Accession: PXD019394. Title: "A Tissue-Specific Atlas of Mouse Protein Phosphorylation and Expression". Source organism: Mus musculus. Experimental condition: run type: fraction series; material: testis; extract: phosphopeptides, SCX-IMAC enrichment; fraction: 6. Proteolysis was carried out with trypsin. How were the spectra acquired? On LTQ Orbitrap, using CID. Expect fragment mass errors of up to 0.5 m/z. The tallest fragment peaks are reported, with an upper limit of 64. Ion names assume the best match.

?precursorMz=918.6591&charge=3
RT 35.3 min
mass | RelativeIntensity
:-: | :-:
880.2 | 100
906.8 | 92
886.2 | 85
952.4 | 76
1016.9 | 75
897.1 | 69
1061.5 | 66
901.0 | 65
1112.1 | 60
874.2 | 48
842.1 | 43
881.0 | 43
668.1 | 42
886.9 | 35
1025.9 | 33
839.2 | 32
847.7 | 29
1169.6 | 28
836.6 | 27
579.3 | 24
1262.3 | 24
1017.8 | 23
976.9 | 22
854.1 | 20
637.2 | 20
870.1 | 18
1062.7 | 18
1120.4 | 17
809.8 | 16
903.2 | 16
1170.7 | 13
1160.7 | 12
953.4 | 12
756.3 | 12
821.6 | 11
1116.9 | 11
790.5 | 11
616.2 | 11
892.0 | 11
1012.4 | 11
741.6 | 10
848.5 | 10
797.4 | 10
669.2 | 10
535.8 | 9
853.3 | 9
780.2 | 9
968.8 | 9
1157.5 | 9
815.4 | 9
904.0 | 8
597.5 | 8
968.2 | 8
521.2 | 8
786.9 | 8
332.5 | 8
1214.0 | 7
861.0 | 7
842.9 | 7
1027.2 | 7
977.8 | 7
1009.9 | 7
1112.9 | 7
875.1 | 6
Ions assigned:
| m/z | ion |
|---|---|
| 332.5 | y6(2+) |
| 535.8 | y9(2+) |
| 1157.5 | y10 |
| 579.3 | y10(2+) |
| 637.2 | y11(2+) |
| 839.2 | y14(2+) |
| 897.1 | y15(2+) |
| 1025.9 | y17(2+) |
| 1061.5 | y18(2+) |
| 1112.1 | y19(2+) |
| 1169.6 | y20(2+) |
| 780.2 | y20(3+) |
| 1262.3 | y21(2+) |
| 842.1 | y21(3+) |
| 842.9 | b14(2+) |
| 976.9 | y17-H3PO4(2+) |
| 1012.4 | y18-H3PO4(2+) |
| 815.4 | b7-H2O |
| 741.6 | b12(2+) or y19(3+) |
| 790.5 | y14-H3PO4(2+) or b13-H2O(2+) |
| 886.2 | parent-H3PO4(3+) |
Leading candidate: ETWDTAEEDS(ph)GT(ph)DSEYDESGKSR
Match probability: 75%
Alternatives: ETWDTAEEDS(ph)GTDS(ph)EYDESGKSR (5%)
The peaks do not settle the modification site.
Precursor neutral mass: 2752.955 Da